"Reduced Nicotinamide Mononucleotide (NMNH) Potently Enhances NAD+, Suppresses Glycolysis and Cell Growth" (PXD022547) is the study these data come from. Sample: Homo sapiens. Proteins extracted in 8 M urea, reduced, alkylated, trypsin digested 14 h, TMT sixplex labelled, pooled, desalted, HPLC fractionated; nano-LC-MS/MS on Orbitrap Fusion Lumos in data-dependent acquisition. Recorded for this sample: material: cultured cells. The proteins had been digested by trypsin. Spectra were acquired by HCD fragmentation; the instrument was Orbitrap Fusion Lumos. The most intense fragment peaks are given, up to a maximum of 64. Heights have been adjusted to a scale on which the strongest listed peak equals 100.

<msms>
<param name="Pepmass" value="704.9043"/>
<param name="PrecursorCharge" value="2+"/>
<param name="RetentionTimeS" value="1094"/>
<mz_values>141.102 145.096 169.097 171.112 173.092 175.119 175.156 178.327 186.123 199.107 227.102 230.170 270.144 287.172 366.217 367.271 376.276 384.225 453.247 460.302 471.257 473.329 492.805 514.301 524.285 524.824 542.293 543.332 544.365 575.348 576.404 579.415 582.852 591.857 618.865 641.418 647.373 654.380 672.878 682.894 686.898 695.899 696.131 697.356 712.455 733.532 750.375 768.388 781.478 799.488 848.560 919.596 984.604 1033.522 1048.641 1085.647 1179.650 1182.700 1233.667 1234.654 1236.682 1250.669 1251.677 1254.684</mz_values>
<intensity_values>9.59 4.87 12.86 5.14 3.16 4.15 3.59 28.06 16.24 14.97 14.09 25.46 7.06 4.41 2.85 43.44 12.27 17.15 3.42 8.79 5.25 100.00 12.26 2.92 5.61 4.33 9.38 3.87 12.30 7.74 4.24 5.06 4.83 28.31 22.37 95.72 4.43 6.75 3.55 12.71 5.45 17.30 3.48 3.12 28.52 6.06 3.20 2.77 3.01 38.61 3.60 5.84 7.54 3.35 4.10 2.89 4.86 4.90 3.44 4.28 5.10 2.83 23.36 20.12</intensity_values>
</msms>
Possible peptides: {"TASTEADK(+229.16)K(+229.16)": "90%"}
Mods: a TMT 6/10/11-plex tag on K8 and a TMT 6/10/11-plex tag on K9; Elemental formula: C54[13C]8H107N13[15N]2O21; Theoretical neutral mass: 1407.7975 Da; Mass error: -2.5 ppm; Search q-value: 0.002; Protein: Thimet oligopeptidase (THOP1, P52888); Residues: 96-104; Species: Homo sapiens; Observed mass: 1407.794 Da; Stretches of unproven order: none
Peaks accounted for: whole tag at 230.170; y7²⁺ at 618.865; precursor-H2O²⁺ at 695.899; y1 at 376.276; y4²⁺ at 460.302; y6²⁺ at 575.348; y8²⁺ at 654.380; y2 at 733.532; y4 at 919.596; a2 at 145.096; y5²⁺ at 524.824; y5 at 1048.641; y3 at 848.560; b2 at 173.092